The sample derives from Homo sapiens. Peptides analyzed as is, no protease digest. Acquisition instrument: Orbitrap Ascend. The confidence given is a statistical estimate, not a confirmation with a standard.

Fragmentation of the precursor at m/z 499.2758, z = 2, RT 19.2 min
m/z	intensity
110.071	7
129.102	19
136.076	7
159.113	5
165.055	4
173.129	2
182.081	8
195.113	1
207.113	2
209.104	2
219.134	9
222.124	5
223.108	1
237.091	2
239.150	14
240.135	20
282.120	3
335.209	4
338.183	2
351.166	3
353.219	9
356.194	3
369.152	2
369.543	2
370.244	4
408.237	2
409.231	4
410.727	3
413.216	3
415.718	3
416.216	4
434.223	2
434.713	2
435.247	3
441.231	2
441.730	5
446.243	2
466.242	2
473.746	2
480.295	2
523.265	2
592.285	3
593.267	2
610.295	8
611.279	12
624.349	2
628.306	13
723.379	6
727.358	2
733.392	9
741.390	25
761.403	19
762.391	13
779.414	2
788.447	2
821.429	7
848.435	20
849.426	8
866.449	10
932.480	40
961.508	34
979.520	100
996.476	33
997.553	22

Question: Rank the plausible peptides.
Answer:
1. QKIQSGHSL | high, 99%

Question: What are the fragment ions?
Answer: 110.071 imm H | 207.113 y4^2+ | 219.134 y2 | 239.150 b2-H2O | 240.135 b2-NH3 | 282.120 internal-SGH | 338.183 y3-H2O | 353.219 b3-NH3 | 356.194 y3 | 369.152 internal-SGHS | 370.244 b3 | 413.216 y4 | 435.247 y8^2+ | 480.295 b4-H2O | 610.295 y6-H2O | 611.279 y6-NH3 | 624.349 b6-H2O | 628.306 y6 | 723.379 y7-H2O | 741.390 y7 | 761.403 b7-H2O | 762.391 b7-NH3 | 779.414 b7 | 848.435 b8-H2O | 849.426 b8-NH3 | 866.449 b8

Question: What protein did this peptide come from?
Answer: Ubiquitin-like modifier-activating enzyme 6 (UBA6, A0AVT1), residues 671 to 679.

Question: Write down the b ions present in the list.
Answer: b3, b7 and b8.

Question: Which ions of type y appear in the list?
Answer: y2, y3, y4, y6, y7 and y8.